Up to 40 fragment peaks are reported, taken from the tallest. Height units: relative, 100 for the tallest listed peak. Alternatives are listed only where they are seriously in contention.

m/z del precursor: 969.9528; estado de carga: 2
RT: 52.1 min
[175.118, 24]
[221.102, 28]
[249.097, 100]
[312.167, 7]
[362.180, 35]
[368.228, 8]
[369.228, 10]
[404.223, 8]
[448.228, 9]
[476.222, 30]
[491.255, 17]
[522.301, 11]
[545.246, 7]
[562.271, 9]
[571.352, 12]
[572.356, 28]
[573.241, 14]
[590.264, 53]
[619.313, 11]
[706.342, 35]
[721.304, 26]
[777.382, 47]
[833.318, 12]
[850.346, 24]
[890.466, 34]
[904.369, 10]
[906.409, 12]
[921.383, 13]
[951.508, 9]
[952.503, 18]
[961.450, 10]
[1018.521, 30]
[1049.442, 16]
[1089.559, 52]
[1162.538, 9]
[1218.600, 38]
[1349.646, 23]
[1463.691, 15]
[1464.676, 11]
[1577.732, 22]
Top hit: (-17.03)-QHLNNMEAQLASQSTQR, probability 99%
Modified residues: cyclisation to pyroglutamate on the N-terminus
Mass error: -5.3 ppm
Share of listed intensity explained: 83%
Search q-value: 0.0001
Protein: Nucleoprotein TPR (Tpr, F6ZDS4)
Stretches of unproven order: Q1-H2, T15-Q16
Ion assignments: 249.097 (b2) | 590.264 (b5) | 1089.559 (y10) | 777.382 (y7) | 1218.600 (y11) | 706.342 (y6) | 362.180 (b3) | 890.466 (y8) | 476.222 (b4) | 1018.521 (y9) | 221.102 (a2) | 721.304 (b6) | 850.346 (b7) | 175.118 (y1) | 1349.646 (y12) | 1577.732 (y14) | 491.255 (y4) | 1049.442 (b9) | 1463.691 (y13) | 573.241 (b5-NH3) | 921.383 (b8) | 833.318 (b7-NH3) | 619.313 (y5) | 961.450 (precursor-NH3²⁺) | 448.228 (a4) | 562.271 (a5) | 404.223 (y3)

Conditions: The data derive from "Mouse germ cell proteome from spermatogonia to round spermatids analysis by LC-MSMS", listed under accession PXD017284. The sample originates from Mus musculus. Conditions of this sample: material: male germ cells; fraction: fraction 2. Proteolysis was carried out with trypsin. The instrument in this experiment was Q Exactive HF; ions were fragmented by HCD.